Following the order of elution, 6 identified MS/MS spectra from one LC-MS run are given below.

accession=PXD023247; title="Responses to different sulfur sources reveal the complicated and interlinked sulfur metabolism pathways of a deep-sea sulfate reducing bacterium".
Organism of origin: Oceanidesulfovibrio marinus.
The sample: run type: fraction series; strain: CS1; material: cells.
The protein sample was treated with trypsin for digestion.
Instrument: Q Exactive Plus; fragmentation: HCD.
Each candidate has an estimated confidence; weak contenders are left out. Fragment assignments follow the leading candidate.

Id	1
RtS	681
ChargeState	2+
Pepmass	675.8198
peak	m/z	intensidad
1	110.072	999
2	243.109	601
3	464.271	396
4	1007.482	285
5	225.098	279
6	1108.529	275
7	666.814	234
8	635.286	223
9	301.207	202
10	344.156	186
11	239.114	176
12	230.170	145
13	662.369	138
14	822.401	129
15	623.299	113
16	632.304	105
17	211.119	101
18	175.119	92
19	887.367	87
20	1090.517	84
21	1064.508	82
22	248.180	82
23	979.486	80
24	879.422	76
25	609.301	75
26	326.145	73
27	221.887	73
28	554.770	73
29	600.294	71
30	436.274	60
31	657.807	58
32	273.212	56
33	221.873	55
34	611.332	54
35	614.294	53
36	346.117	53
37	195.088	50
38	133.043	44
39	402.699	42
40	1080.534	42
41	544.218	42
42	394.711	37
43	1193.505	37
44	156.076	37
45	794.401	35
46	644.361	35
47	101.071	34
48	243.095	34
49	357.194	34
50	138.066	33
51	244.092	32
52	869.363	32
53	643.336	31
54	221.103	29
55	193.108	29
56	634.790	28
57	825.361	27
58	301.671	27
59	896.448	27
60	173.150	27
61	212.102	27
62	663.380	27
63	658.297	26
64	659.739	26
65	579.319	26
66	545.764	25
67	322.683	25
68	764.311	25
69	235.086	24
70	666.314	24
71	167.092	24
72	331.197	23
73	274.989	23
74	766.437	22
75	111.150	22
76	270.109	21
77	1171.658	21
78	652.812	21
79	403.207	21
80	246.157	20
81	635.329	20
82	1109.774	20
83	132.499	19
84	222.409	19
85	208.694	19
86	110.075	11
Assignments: y2 at 243.109, y3 at 344.156, y8 at 887.367, b1 at 301.207, b2 at 464.271, b4 at 662.369, b5 at 822.401, b6 at 879.422, b7 at 1007.482, b8 at 1108.529, b9^2 at 623.299, y2-H2O at 225.098, y3-H2O at 326.145, y8-H2O at 869.363, b4-H2O at 644.361, b8-H2O at 1090.517, b9-H2O^2 at 614.294, a1 at 273.212, a2 at 436.274, a5 at 794.401, a7 at 979.486, a8 at 1080.534, parent-H2O^2 at 666.814, TH-CO internal at 211.119, TH-H2O internal at 221.103, TH internal at 239.114, C(cam)GQ internal at 346.117, PTC(cam)GQ internal at 544.218, immonium Q at 101.071, immonium H at 110.072, immonium C(cam) at 133.043, whole tag at 230.170
Top candidate: (tmt)-AYPTC(cam)GQTHS - 99%
Modified residues: a TMT 6/10/11-plex tag on the N-terminus and carbamidomethylation on C5
Chemical formula: C54[13C]4H88N15[15N]O19S
Mass error: +1.0 ppm

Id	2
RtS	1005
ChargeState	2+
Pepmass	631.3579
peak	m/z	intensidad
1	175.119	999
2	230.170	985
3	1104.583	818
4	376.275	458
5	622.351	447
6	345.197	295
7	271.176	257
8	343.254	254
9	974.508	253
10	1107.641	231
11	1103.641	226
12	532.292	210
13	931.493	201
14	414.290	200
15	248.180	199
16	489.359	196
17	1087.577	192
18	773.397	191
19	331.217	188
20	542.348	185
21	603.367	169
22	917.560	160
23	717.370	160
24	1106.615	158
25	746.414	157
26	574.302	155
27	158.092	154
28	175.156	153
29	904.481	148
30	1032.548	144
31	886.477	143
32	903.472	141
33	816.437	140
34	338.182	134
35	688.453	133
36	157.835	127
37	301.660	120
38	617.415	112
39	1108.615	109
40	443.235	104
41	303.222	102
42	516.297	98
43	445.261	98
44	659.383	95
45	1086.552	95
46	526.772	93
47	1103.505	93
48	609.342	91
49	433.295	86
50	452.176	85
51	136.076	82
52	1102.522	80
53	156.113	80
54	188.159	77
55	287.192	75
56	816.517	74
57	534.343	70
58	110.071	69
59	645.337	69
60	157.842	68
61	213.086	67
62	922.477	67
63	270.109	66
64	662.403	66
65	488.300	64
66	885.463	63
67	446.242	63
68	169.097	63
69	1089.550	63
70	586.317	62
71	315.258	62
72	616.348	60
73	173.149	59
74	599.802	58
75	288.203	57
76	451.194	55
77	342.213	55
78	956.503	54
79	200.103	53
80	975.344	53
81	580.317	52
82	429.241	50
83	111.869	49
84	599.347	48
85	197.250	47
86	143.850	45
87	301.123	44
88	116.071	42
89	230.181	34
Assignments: y1 at 175.119, y2 at 288.203, y7 at 659.383, y8 at 746.414, y10 at 931.493, b1 at 331.217, b2 at 445.261, b3 at 516.297, b6 at 717.370, b7 at 816.437, b8 at 903.472, b9 at 974.508, y1-NH3 at 158.092, y2-NH3 at 271.176, y3-NH3 at 342.213, y4-NH3 at 429.241, b8-H2O at 885.463, b9-H2O at 956.503, a1 at 303.222, a3 at 488.300, parent-H2O^2 at 622.351, whole tag at 230.170, b8 iso1 at 904.481
Top candidate: (tmt)-TNASGGVSALR - 99%
Modified residues: a TMT 6/10/11-plex tag on the N-terminus
Chemical formula: C49[13C]4H93N16[15N]O18
Mass error: +1.9 ppm

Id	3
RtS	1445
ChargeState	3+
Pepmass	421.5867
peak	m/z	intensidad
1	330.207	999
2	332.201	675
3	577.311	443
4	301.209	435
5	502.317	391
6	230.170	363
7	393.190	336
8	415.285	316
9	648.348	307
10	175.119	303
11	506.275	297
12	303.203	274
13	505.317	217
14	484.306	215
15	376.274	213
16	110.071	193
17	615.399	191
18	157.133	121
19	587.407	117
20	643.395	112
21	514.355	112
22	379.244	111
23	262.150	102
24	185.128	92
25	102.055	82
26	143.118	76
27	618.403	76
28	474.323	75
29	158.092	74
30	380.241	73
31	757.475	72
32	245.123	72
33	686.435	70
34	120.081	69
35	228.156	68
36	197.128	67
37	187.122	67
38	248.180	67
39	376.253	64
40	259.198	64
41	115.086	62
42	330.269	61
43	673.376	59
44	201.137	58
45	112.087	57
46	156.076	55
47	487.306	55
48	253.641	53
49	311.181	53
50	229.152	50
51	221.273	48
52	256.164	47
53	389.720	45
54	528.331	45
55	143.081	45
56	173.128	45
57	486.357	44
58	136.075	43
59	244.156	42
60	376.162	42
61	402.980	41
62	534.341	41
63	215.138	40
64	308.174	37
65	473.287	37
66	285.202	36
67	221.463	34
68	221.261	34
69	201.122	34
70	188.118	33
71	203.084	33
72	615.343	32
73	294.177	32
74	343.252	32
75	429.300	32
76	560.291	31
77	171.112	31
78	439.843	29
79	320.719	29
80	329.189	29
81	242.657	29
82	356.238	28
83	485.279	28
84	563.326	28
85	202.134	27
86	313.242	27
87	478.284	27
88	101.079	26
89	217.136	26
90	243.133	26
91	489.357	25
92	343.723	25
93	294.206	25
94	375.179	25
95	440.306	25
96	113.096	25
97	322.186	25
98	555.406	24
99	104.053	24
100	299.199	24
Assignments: y1 at 175.119, y2 at 262.150, y3 at 393.190, y4 at 506.275, y4^2 at 253.641, y5 at 577.311, y6 at 648.348, b2 at 415.285, b3 at 502.317, b4 at 615.399, b5 at 686.435, b5^2 at 343.723, b6 at 757.475, b6^2 at 379.244, y1-NH3 at 158.092, y2-NH3 at 245.123, y3-H2O at 375.179, y3-NH3 at 376.162, y5-NH3 at 560.291, b3-H2O at 484.306, b3-H2O^2 at 242.657, b4-H2O^2 at 299.199, a1 at 330.269, a3 at 474.323, a4 at 587.407, LAA internal at 256.164, immonium M at 104.053, immonium R-NH3 at 112.087, whole tag at 230.170
Top candidate: K(tmt)GSLAAIMSR - 98%
Modified residues: a TMT 6/10/11-plex tag on K1
Chemical formula: C51[13C]4H100N15[15N]O15S
Mass error: +0.3 ppm

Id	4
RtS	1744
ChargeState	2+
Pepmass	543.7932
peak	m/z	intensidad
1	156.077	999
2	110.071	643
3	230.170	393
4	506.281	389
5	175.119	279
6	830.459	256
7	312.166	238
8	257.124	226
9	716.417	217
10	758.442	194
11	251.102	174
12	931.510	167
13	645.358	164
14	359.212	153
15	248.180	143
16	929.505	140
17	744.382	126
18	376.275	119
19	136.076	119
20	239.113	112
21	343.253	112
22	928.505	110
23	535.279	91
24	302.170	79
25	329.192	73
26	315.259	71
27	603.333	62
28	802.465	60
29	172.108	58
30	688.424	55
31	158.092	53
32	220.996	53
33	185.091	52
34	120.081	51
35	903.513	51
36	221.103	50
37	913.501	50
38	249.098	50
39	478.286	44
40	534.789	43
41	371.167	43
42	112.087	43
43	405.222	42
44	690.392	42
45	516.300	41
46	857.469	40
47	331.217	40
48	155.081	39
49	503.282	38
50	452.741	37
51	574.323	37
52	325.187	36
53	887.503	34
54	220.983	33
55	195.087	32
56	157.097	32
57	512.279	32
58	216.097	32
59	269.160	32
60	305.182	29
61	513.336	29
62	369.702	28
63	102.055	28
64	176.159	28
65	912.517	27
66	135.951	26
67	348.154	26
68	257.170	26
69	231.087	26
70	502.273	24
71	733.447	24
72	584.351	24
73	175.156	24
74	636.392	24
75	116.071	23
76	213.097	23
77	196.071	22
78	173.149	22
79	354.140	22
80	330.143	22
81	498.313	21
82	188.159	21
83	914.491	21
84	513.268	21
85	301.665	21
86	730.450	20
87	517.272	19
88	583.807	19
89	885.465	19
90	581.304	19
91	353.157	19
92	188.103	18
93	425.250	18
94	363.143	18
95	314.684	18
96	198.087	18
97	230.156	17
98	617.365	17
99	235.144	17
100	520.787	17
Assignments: y1 at 156.077, y2 at 257.124, y3 at 371.167, y5 at 581.304, b1 at 359.212, b2 at 506.281, b3 at 603.333, b4 at 716.417, b5 at 830.459, b6 at 931.510, y2-H2O at 239.113, y3-H2O at 353.157, y3-NH3 at 354.140, b6-H2O at 913.501, a1 at 331.217, a2 at 478.286, a4 at 688.424, a5 at 802.465, a6 at 903.513, parent-H2O^2 at 534.789, parent-NH3^2 at 535.279, NT-CO internal at 188.103, NT-H2O internal at 198.087, NT internal at 216.097, PLN internal at 325.187, immonium E at 102.055, immonium H at 110.071, immonium F at 120.081, whole tag at 230.170
Top candidate: (tmt)-EFPLNTH - 98%
Modified residues: a TMT 6/10/11-plex tag on the N-terminus
Chemical formula: C47[13C]4H76N11[15N]O14
Mass error: +0.9 ppm

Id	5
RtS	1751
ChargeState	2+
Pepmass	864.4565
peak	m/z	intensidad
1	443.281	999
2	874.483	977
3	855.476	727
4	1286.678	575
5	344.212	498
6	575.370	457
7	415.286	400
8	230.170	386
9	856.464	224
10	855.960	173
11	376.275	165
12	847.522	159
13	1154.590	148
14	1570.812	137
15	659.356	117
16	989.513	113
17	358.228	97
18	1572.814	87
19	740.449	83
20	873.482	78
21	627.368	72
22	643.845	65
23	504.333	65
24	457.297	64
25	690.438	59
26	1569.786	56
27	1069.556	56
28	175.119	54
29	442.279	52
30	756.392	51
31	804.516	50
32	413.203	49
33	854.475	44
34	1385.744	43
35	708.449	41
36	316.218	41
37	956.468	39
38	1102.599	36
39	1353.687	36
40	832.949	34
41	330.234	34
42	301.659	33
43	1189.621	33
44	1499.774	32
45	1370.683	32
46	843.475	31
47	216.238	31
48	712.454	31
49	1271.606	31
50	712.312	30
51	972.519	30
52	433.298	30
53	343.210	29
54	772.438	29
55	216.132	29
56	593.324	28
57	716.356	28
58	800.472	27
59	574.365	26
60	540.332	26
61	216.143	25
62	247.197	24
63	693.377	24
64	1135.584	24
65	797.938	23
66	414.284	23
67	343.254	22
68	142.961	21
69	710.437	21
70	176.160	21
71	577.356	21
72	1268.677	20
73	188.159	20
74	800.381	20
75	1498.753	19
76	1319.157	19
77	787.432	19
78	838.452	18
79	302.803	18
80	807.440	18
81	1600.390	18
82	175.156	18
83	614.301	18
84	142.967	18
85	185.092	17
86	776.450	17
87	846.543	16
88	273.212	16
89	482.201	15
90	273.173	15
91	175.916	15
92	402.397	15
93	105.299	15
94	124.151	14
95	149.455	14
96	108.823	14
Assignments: y1 at 376.275, y2 at 433.298, y3 at 593.324, y4 at 756.392, y6 at 956.468, y7 at 1069.556, y9 at 1271.606, y10 at 1370.683, b1 at 358.228, b2 at 457.297, b4 at 659.356, b5 at 772.438, b6 at 843.475, b7 at 972.519, b8 at 1135.584, y2-H2O at 415.286, a1 at 330.234, whole tag at 230.170
Top candidate: (tmt)-QVSDIAEYC(cam)GK(tmt) - 90%
Modified residues: a TMT 6/10/11-plex tag on the N-terminus, carbamidomethylation on C9 and a TMT 6/10/11-plex tag on K11
Chemical formula: C69[13C]8H124N16[15N]2O24S
Mass error: +1.1 ppm

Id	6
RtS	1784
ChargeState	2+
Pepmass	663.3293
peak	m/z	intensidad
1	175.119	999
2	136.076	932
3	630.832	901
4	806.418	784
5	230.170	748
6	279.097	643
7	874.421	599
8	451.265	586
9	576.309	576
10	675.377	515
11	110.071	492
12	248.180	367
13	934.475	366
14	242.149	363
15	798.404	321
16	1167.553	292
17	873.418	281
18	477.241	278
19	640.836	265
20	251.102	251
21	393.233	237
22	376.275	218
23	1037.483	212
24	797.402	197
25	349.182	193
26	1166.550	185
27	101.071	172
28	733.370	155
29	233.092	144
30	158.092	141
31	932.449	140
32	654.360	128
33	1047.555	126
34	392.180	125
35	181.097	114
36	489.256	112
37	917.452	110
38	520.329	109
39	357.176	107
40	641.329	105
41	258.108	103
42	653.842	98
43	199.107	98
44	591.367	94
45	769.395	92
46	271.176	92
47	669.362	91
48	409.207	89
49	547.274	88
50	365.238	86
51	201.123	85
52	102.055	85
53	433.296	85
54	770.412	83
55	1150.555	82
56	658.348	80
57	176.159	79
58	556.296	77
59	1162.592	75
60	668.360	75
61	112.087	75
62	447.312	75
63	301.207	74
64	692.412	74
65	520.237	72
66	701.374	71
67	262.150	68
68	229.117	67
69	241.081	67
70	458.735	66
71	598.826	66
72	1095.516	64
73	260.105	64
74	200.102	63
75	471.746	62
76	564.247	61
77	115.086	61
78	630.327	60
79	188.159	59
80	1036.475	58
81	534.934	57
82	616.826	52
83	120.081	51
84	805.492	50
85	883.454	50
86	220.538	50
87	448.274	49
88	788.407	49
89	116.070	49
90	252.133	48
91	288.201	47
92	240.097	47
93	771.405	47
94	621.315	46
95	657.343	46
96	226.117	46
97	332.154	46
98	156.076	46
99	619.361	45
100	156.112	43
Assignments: y1 at 175.119, y2 at 262.150, y3 at 349.182, y4 at 477.241, y5 at 576.309, y6 at 675.377, y7 at 806.418, y8 at 934.475, y9 at 1047.555, y10 at 1162.592, b2 at 279.097, b3 at 392.180, b4 at 520.237, y1-NH3 at 158.092, y3-NH3 at 332.154, y6-NH3 at 658.348, y7-H2O at 788.407, y8-NH3 at 917.452, y8-H2O^2 at 458.735, a2 at 251.102, DLQ internal at 357.176, immonium Q at 101.071, immonium R-NH3 at 112.087, immonium Y at 136.076
Top candidate: YDLQMVVQSSR - 99%
Modified residues: none
Chemical formula: C56H92N16O19S
Mass error: -0.4 ppm